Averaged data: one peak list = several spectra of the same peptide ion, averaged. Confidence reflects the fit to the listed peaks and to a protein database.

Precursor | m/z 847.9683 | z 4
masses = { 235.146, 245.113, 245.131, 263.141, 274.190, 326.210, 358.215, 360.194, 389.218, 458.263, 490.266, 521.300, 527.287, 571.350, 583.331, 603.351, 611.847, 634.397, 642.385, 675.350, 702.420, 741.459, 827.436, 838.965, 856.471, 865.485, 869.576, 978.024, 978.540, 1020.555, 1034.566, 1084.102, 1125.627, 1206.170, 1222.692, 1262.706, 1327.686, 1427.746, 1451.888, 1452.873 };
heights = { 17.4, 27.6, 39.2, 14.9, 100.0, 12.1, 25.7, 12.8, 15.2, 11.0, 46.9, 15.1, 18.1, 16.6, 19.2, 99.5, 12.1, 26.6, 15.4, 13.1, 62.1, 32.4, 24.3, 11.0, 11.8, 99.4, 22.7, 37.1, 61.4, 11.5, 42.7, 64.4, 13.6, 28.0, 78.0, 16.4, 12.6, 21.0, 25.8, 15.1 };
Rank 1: TKDIIAVN[Deamidated]GSVQYLLSHNIVPFIYVLTDVR (prob. 95%)
Modifications: deamidation on N8
Elemental formula: C157H250N38O45
Calculated monoisotopic mass: 3387.8442 Da
Intensity explained: 75%
Bond coverage: 14 of 29
Identified fragments: 235.146 = internal YV-CO, 245.131 = internal PF, 263.141 = internal YV, 274.190 = y2, 358.215 = internal PFI, 389.218 = y3, 458.263 = b4, 490.266 = y4, 571.350 = b5, 603.351 = y5, 611.847 = y10++, 642.385 = b6, 702.420 = y6, 741.459 = b7, 865.485 = y7, 978.024 = b18++, 978.540 = b18++ isotope, 1034.566 = b19++, 1084.102 = b20++, 1206.170 = b22++, 1222.692 = y10, 1262.706 = b23++

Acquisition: Derived from Escherichia coli. The fragmentation method was HCD.